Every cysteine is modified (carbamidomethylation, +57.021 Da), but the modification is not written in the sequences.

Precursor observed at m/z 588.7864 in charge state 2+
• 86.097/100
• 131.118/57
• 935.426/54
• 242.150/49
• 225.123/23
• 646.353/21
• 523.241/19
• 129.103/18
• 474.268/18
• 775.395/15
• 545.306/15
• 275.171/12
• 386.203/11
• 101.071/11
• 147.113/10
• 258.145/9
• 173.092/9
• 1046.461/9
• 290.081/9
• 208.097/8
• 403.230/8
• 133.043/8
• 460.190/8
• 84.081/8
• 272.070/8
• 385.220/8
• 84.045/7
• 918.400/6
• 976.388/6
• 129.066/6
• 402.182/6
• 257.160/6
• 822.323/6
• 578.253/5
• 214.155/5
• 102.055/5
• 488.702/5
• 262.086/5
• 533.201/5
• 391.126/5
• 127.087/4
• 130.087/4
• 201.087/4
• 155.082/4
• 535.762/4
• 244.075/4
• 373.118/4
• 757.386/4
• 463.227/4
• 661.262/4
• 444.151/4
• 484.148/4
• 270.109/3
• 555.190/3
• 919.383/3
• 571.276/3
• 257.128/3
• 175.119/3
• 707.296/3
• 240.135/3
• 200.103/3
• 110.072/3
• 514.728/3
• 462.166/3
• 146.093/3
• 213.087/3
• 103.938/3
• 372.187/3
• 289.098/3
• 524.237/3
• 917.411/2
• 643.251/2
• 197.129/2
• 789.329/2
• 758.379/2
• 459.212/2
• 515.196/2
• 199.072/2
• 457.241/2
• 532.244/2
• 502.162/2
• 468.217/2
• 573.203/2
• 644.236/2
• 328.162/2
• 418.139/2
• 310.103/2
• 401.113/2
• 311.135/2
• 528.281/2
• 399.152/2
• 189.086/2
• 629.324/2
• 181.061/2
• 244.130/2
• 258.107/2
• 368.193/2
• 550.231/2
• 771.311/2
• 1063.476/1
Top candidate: LQCETAAQQK - 0.99
PTMs: only the fixed ones; Chemical formula: C47H81N15O18S; Calculated mass: 1175.5605 Da; Bond coverage: 9 of 9; Source protein: Coiled-coil domain-containing protein 138 (CCDC138, Q96M89); Organism: Homo sapiens; Precursor neutral mass: 1175.558 Da; Stretches of unproven order: none
Fragment matches:
147.113 y1
275.171 y2
403.230 y3
474.268 y4
545.306 y5
646.353 y6
775.395 y7
935.426 y8
468.217 y8 2+
1063.476 y9
532.244 y9 2+
242.150 b2
402.182 b3
129.103 y1-H2O
130.087 y1-NH3
257.160 y2-H2O
258.145 y2-NH3
385.220 y3-H2O
386.203 y3-NH3
457.241 y4-NH3
528.281 y5-NH3
629.324 y6-NH3
757.386 y7-H2O
917.411 y8-H2O
918.400 y8-NH3
459.212 y8-H2O 2+
1046.461 y9-NH3
523.241 y9-H2O 2+
225.123 b2-NH3
214.155 a2
155.082 TA-H2O internal
173.092 TA internal
200.103 AQ internal
244.130 TAA internal
262.086 CE-CO internal
272.070 CE-H2O internal
289.098 QC internal
290.081 CE internal
328.162 AQQ internal
372.187 TAAQ internal
373.118 CET-H2O internal
391.126 CET internal
418.139 QCE internal
462.166 CETA internal
84.045 immonium E-H2O
84.081 immonium K-NH3
86.097 immonium L/I
101.071 immonium Q
102.055 immonium E
133.043 immonium C(cam)

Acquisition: Organism of origin: Homo sapiens. Recorded for this sample: strain: HEK293; material: cultured cells; genotype: expressing wild-type SELENON (FLAG-tagged); treatment: sodium selenite; dose: 1 µM; extract: FLAG immunoprecipitation, gel-separated. The digest was prepared with trypsin. Mass spectrometer: Q Exactive. Fragmentation method: HCD.